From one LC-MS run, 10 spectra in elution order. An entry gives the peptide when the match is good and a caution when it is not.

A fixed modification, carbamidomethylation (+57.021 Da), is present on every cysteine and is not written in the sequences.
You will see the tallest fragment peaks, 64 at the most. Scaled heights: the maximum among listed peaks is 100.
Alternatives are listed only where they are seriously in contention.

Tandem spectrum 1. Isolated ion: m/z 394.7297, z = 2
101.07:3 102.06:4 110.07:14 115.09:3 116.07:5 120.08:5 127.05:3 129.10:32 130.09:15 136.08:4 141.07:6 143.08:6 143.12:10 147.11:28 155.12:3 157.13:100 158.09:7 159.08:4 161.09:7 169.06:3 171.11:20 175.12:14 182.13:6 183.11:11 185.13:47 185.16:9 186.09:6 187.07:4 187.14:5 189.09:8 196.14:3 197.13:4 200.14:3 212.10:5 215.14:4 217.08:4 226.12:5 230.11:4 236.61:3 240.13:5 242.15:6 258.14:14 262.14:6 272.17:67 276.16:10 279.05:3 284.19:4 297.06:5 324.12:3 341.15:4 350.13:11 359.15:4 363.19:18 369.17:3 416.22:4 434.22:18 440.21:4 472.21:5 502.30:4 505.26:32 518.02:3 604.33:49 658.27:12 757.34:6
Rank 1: ALVAASEK
How sure: high, 95%
Elemental formula: C34H61N9O12
Calculated mass: 787.4440 Da
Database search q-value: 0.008
Order taken from the database: A1-L2
Marked peaks:
| m/z | ion |
|---|---|
| 147.11 | y1 +K |
| 276.16 | y2 +E |
| 363.19 | y3 +S |
| 434.22 | y4 +A |
| 505.26 | y5 +A |
| 604.33 | y6 +V |
| 185.13 | b2 +AL |
| 284.19 | b3 +V |
| 129.10 | y1-H2O |
| 130.09 | y1-NH3 |
| 258.14 | y2-H2O |
| 416.22 | y4-H2O |
| 157.13 | a2 |
| 115.09 | int(AA-CO) |
| 141.07 | int(AS-H2O) |
| 143.08 | int(AA) |
| 143.12 | int(VA-CO) |
| 159.08 | int(AS) |
| 171.11 | int(VA) |
| 189.09 | int(SE-CO) |
| 212.10 | int(AAS-H2O) |
| 217.08 | int(SE) |
| 230.11 | int(AAS) |
| 242.15 | int(VAA) |
| 359.15 | int(AASE) |
| 102.06 | Imm-E |

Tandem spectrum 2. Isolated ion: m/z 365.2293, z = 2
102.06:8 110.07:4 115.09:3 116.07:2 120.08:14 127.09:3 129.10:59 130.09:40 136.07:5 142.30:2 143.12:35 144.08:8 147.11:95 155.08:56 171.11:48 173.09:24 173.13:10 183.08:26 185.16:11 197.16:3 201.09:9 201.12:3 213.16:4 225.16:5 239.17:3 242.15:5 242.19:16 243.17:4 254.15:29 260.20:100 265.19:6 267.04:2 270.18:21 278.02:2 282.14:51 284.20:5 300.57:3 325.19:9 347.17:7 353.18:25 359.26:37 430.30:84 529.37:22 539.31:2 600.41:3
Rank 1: EAVAVLK
How sure: high, 95%
Elemental formula: C33H60N8O10
Calculated mass: 728.4432 Da
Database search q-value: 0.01
Order taken from the database: E1-A2
Marked peaks:
| m/z | ion |
|---|---|
| 147.11 | y1 +K |
| 260.20 | y2 +L |
| 359.26 | y3 +V |
| 430.30 | y4 +A |
| 529.37 | y5 +V |
| 265.19 | y5 2+ |
| 201.09 | b2 +EA |
| 129.10 | y1-H2O |
| 130.09 | y1-NH3 |
| 242.19 | y2-H2O |
| 243.17 | y2-NH3 |
| 183.08 | b2-H2O |
| 282.14 | b3-H2O |
| 353.18 | b4-H2O |
| 102.06 | a1 |
| 173.09 | a2 |
| 143.12 | int(AV-CO) |
| 171.11 | int(AV) |
| 185.16 | int(VL-CO) |
| 213.16 | int(VL) |
| 242.15 | int(AVA) |
| 270.18 | int(VAV) |
| 284.20 | int(AVL) |

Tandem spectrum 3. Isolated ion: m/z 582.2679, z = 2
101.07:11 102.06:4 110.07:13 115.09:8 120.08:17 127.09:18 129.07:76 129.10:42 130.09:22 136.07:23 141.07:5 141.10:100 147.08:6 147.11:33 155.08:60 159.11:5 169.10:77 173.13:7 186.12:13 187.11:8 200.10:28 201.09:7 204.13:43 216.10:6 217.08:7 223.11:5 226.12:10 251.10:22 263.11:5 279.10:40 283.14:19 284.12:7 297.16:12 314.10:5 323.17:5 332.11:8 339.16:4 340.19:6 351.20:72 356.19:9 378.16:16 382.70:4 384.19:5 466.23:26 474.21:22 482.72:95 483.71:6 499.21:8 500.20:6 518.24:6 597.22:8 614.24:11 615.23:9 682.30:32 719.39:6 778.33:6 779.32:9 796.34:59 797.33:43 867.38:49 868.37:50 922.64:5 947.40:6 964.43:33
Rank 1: no confident match

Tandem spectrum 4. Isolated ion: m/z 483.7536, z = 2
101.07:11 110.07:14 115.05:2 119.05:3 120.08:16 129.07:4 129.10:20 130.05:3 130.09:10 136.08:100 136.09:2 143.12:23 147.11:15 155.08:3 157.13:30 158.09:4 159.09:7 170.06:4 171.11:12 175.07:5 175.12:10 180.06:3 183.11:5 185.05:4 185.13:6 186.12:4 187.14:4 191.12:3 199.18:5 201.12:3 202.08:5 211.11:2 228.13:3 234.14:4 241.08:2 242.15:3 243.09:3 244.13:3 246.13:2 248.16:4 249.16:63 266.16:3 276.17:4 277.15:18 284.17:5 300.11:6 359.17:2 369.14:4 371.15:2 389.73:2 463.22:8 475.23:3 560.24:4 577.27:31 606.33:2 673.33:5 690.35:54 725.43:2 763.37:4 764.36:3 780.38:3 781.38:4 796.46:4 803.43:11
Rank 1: unassigned

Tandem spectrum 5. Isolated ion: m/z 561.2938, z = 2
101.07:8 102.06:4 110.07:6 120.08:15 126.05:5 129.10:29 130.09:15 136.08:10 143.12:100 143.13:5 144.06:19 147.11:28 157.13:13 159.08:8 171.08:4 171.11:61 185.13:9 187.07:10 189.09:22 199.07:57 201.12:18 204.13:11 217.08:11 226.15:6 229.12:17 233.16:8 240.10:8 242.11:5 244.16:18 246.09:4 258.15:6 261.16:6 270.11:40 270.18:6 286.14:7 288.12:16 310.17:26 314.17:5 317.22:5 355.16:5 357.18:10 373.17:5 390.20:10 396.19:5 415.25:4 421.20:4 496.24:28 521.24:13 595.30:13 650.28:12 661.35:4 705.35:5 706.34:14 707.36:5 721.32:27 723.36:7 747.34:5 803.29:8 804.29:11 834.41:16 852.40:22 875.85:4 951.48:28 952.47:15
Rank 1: unidentified

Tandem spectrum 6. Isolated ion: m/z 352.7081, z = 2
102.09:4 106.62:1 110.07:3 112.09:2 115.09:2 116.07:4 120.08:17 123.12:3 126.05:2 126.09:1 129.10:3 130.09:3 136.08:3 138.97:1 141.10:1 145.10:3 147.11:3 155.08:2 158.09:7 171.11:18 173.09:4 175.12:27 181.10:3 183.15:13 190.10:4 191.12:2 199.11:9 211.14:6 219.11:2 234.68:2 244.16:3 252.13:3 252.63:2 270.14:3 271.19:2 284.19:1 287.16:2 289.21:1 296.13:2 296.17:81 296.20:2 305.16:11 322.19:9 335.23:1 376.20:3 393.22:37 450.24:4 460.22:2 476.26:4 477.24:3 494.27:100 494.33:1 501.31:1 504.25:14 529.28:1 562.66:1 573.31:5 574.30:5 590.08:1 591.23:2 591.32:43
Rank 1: unassigned

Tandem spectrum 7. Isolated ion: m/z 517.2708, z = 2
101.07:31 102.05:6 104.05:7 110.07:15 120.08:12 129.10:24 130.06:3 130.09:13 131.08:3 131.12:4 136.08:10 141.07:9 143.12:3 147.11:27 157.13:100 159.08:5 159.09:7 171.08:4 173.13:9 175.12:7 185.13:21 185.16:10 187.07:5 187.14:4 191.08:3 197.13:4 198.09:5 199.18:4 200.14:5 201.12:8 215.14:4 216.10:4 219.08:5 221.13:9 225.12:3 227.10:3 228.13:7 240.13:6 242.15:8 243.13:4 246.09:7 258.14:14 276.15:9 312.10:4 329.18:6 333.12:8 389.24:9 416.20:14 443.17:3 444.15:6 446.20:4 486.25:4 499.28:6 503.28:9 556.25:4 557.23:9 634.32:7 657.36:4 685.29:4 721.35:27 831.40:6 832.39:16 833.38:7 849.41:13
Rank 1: ALQSMNLEK
How sure: very high, 99%
Elemental formula: C43H76N12O15S
Calculated mass: 1032.5274 Da
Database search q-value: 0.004
Order taken from the database: A1-L2
Marked peaks:
| m/z | ion |
|---|---|
| 147.11 | y1 +K |
| 276.15 | y2 +E |
| 389.24 | y3 +L |
| 503.28 | y4 +N |
| 634.32 | y5 +M |
| 721.35 | y6 +S |
| 849.41 | y7 +Q |
| 185.13 | b2 +AL |
| 129.10 | y1-H2O |
| 130.09 | y1-NH3 |
| 258.14 | y2-H2O |
| 486.25 | y4-NH3 |
| 831.40 | y7-H2O |
| 832.39 | y7-NH3 |
| 416.20 | y7-H2O 2+ |
| 157.13 | a2 |
| 191.08 | int(SM-CO) |
| 198.09 | int(QS-H2O) |
| 200.14 | int(NL-CO) |
| 215.14 | int(LE-CO) |
| 216.10 | int(QS) |
| 219.08 | int(SM) |
| 225.12 | int(LE-H2O) |
| 228.13 | int(NL) |
| 242.15 | int(LQ) |
| 243.13 | int(LE) |
| 246.09 | int(MN) |
| 329.18 | int(LQS) |
| 333.12 | int(SMN) |
| 446.20 | int(SMNL) |
| 101.07 | Imm-Q |
| 102.05 | Imm-E |
| 104.05 | Imm-M |

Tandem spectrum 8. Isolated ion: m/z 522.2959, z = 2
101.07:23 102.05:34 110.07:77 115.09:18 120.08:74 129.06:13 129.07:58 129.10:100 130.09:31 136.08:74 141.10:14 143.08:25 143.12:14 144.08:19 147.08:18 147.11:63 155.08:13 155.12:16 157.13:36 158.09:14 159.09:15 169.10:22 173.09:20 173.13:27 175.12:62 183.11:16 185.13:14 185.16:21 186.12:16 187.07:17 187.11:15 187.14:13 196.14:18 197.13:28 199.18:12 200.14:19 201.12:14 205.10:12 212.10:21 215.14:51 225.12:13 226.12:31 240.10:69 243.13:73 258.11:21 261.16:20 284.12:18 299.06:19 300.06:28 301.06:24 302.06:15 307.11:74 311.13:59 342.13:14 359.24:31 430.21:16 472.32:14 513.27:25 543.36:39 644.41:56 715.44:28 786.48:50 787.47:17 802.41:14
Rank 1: EQAATAILAR
How sure: very high, 99%
Elemental formula: C44H78N14O15
Calculated mass: 1042.5771 Da
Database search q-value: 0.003
Order taken from the database: E1-Q2, L8-A9
Marked peaks:
| m/z | ion |
|---|---|
| 175.12 | y1 +R |
| 359.24 | y3 +LA |
| 472.32 | y4 +I |
| 543.36 | y5 +A |
| 644.41 | y6 +T |
| 715.44 | y7 +A |
| 786.48 | y8 +A |
| 258.11 | b2 +EQ |
| 158.09 | y1-NH3 |
| 240.10 | b2-H2O |
| 311.13 | b3-H2O |
| 102.05 | a1 |
| 101.07 | Imm-Q |

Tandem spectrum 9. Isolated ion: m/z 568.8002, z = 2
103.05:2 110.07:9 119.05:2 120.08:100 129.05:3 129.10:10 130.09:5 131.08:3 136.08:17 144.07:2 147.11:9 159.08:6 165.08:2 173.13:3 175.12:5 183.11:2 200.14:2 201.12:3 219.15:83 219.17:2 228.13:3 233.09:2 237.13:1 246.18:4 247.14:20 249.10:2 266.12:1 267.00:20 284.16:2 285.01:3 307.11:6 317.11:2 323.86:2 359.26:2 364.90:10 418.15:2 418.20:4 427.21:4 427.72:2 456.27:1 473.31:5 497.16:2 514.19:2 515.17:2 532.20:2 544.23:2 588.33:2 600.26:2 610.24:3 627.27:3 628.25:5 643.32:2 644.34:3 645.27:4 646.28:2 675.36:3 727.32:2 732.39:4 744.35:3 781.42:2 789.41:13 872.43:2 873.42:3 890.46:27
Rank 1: no reliable match

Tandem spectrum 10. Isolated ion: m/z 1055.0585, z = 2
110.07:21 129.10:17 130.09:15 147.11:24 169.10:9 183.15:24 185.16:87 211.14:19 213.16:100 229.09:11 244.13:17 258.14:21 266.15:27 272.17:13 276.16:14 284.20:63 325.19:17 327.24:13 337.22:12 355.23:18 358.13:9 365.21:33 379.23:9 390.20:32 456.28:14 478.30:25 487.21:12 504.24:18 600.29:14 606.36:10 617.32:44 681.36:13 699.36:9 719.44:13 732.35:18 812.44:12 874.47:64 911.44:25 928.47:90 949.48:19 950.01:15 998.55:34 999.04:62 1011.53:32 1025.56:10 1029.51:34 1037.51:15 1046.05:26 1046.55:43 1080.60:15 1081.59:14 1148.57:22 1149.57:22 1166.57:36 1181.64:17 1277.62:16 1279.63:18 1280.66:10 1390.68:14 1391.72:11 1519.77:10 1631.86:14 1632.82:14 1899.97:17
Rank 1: no confident match

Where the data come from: This sample is of Saccharomycopsis capsularis origin. The study asks whether the conserved tRNA-Leu(CAG) gene of Saccharomycopsis yeasts causes CUG codons to be read as leucine as well as serine, particularly in meiosis and sporulation genes. This dataset holds shotgun proteomics of sporulating Saccharomycopsis capsularis strain CBS 5064 cultures, searched for CUG-site amino acid identity. Cells scraped from sporulation plates; PreOmics iST lysis, reduction, alkylation, LysC/trypsin digestion, with or without iST fractionation; C18 nanoLC (60 or 180 min) on Q Exactive, data-dependent top-12 HCD. Conditions of this sample: strain: CBS 5064; material: cells; treatment: sporulation conditions; medium: YM agar; time: 24 days at 25 °C. The sample was digested using trypsin. How were the spectra acquired? On Q Exactive, using HCD.